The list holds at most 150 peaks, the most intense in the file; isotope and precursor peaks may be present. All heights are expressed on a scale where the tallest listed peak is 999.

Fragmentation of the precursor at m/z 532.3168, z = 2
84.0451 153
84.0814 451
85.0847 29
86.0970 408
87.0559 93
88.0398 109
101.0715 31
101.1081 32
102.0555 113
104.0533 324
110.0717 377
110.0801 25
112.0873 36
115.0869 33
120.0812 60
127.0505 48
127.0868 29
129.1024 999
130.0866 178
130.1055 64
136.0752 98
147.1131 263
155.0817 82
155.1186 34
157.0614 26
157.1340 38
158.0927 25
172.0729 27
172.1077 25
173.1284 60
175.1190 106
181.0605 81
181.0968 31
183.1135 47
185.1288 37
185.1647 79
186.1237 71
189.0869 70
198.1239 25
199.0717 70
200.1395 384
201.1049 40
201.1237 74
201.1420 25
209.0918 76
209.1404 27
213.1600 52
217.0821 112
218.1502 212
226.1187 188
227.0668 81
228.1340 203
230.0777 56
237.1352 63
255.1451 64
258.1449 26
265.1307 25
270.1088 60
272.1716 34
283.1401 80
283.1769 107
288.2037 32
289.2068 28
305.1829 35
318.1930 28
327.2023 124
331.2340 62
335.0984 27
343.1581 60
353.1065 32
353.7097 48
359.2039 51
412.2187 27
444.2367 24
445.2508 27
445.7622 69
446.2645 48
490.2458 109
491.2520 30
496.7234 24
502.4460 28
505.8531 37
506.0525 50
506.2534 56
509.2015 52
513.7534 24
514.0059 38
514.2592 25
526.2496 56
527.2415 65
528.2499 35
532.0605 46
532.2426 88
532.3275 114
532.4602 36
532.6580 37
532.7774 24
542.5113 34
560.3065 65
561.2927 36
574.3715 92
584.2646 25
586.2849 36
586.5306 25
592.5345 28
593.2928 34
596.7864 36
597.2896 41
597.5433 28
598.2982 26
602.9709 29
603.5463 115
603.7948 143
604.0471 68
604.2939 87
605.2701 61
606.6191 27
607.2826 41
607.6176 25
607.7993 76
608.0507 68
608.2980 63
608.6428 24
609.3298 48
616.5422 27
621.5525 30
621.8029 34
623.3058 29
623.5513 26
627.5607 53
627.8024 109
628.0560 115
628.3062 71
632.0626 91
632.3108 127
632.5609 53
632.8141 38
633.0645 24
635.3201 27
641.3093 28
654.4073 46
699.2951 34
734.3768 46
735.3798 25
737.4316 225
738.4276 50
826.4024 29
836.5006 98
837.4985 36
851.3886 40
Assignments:
m/z 147.1131: y1 +K
m/z 574.3715: y5
m/z 737.4316: y6 +Y
m/z 836.5006: y7 +V
m/z 228.1340: b2 +NL
m/z 327.2023: b3 +V
m/z 129.1024: y1-H2O
m/z 130.0866: y1-NH3
m/z 87.0559: a1
m/z 200.1395: a2
m/z 84.0814: immonium K-NH3
m/z 86.0970: immonium L/I
m/z 101.1081: immonium K
m/z 112.0873: immonium R-NH3
m/z 136.0752: immonium Y
m/z 85.0847: immonium K-NH3 M+1
m/z 130.1055: y1-H2O M+1
m/z 201.1420: a2 M+1
m/z 837.4985: y7 M+1
Sequences that fit:
- NLVYGTIRK (high)
Modifications: none
Chemical formula: C48H82N14O13
Matched intensity: 33%
Cleavages seen: 4 of 8
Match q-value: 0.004
Protein match: Protein mono-ADP-ribosyltransferase PARP12 (Parp12, Q8BZ20)
Protein positions: 457-465
Precursor neutral mass: 1062.619 Da

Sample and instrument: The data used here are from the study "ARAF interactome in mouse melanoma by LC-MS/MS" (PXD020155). This one is from Mus musculus. Conditions of this sample: strain: NRAS-mutated mouse melanoma cells; material: cultured melanoma cells; medium: HAM F-12 with 10% fetal bovine serum; extract: anti-ARAF immunoprecipitation, on-bead tryptic digest. Proteins were digested with trypsin. Run on Q Exactive HF-X, fragmented with HCD.